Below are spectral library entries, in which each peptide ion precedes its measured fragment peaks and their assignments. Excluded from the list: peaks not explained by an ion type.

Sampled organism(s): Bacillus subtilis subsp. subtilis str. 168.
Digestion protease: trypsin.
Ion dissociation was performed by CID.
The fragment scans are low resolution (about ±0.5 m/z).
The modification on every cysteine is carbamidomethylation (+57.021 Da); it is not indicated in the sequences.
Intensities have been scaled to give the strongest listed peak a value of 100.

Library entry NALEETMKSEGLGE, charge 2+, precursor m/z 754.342
• 1322.75;20 "y12"
• 1303.60;77 "b12"
• 1209.59;85 "y11"
• 1190.59;41 "b11"
• 1133.59;75 "b10"
• 1080.62;91 "y10"
• 1005.55;19 "b9+i"
• 1004.50;31 "b9"
• 951.62;93 "y9"
• 850.42;57 "y8"
• 789.44;29 "b7"
• 771.37;42 "b7-H2O"
• 745.06;100 "precursor-H2O^2"
• 719.46;95 "y7"
• 658.42;43 "b6"
• 605.45;20 "y11^2"
• 591.39;42 "y6"
• 557.30;32 "b5"
• 428.22;21 "b4"
• 375.26;21 "y4"
• 299.12;33 "b3"
Est. probability: 90%

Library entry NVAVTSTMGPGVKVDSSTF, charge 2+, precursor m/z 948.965
• 1514.86;26 "y15+i"
• 1513.79;36 "y15"
• 1457.95;10 "b15+i"
• 1456.90;18 "b15"
• 1413.84;12 "y14+i"
• 1412.82;18 "y14"
• 1341.87;24 "b14"
• 1242.76;9 "b13"
• 1225.66;14 "y12+i"
• 1224.67;29 "y12"
• 1115.75;19 "b12+i"
• 1114.68;46 "b12"
• 1096.62;12 "b12-H2O"
• 1094.62;32 "y11+i"
• 1093.65;100 "y11"
• 1037.76;19 "y10+i"
• 1036.72;54 "y10"
• 866.75;42 "b18^2"
• 861.57;15 "b9"
• 842.51;64 "y17^2"
• 807.24;28 "y16^2 or b17-H2O^2"
• 804.48;15 "b8"
• 787.57;12 "b8-H2O+i"
• 786.48;26 "b8-H2O"
• 784.38;20 "y7+i"
• 783.42;76 "y7"
• 673.47;8 "b7"
• 655.46;18 "b7-H2O or y6"
• 637.41;6 "y6-H2O"
• 556.37;6 "y5"
• 384.38;12 "b4"
Est. probability: 99%

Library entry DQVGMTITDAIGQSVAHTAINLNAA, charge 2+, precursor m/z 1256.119
• 1898.04;6 "b19+i"
• 1897.00;8 "b19"
• 1768.07;12 "y18+i"
• 1767.10;14 "y18"
• 1749.96;6 "y18-NH3"
• 1551.09;7 "y16"
• 1479.98;9 "y15"
• 1367.86;14 "y14+i"
• 1366.83;25 "y14"
• 1349.81;5 "y14-NH3"
• 1211.94;100 "b24^2"
• 1182.92;7 "y12+i"
• 1181.76;26 "y12"
• 1145.63;17 "b11"
• 1127.66;10 "b11-H2O"
• 1119.12;25 "b22^2"
• 1094.72;5 "y11"
• 1062.53;10 "b21^2"
• 996.61;6 "y10+i"
• 995.63;7 "y10"
• 632.46;5 "b6"
Est. probability: 99%

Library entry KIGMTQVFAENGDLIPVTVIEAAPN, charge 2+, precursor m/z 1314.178
• 1870.02;5 "y18"
• 1814.00;11 "b17"
• 1618.96;28 "b15+i"
• 1617.91;100 "b15"
• 1504.86;9 "b14"
• 1219.63;4 "b11"
• 1190.72;11 "b23-H2O^2"
• 1164.29;11 "b22^2"
• 1010.58;8 "y10"
• 976.58;5 "b9"
• 958.60;4 "b9-H2O"
• 913.54;3 "y9"
• 905.61;9 "b8"
• 758.31;8 "b7"
• 713.56;4 "y7"
Est. probability: 99%